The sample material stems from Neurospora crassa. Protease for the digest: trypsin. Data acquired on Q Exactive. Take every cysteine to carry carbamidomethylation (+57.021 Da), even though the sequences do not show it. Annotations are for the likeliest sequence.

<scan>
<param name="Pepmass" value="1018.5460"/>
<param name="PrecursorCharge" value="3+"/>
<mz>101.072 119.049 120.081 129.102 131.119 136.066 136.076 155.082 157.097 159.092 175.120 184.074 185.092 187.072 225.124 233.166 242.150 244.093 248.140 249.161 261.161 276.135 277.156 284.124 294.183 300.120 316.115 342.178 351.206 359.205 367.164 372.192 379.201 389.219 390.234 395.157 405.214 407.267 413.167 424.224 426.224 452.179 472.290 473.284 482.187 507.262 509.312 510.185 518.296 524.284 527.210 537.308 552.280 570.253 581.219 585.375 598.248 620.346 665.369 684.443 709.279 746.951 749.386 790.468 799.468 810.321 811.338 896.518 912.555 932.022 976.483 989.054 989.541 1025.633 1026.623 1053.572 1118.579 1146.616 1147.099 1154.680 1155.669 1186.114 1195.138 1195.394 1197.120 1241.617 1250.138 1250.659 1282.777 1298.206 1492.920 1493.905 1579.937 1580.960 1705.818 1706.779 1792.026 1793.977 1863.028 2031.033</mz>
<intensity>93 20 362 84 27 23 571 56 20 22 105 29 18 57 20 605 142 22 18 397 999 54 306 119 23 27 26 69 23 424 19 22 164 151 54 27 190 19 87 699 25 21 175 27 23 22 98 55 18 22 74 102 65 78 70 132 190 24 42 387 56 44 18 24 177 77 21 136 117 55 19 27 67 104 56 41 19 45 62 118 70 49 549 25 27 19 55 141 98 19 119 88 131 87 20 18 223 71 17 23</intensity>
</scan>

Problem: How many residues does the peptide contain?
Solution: Residue count: 27.

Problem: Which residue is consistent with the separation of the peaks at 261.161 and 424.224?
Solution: For a gap of 163.063, the match is tyrosine (Y), with residue mass 163.063.

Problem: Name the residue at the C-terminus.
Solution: That is arginine (R).

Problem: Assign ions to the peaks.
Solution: {"175.12": "y1", "359.21": "y3", "472.29": "y4", "585.38": "y5", "684.44": "y6", "799.47": "y7", "912.56": "y8", "1025.63": "y9", "1154.68": "y10", "1282.78": "y11", "1492.92": "y13", "746.95": "y13^2", "1579.94": "y14", "790.47": "y14^2", "1792.03": "y16", "896.52": "y16^2", "989.05": "y18^2", "1053.57": "y19^2", "1146.62": "y21^2", "1195.14": "y22^2", "261.16": "b2", "424.22": "b3", "537.31": "b4", "665.37": "b5", "342.18": "y3-NH3", "1250.66": "y23-NH3^2", "233.17": "a2", "509.31": "a4", "155.08": "internal-PG", "157.10": "internal-SP-CO", "185.09": "internal-SP", "187.07": "internal-GE", "242.15": "internal-LQ", "244.09": "internal-EN", "249.16": "internal-LY-CO", "277.16": "internal-LY", "284.12": "internal-PGE", "300.12": "internal-PDS", "316.12": "internal-GEE", "405.21": "internal-YLQ", "413.17": "internal-PGEE", "518.30": "internal-LYLQ", "527.21": "internal-PGEEN", "598.25": "internal-PGEENA", "101.07": "imm(Q)", "120.08": "imm(F)", "136.08": "imm(Y)"}

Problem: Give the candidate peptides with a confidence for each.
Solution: FLYLQPGEENAPDSPIKELLDVLLPSR
Confidence: high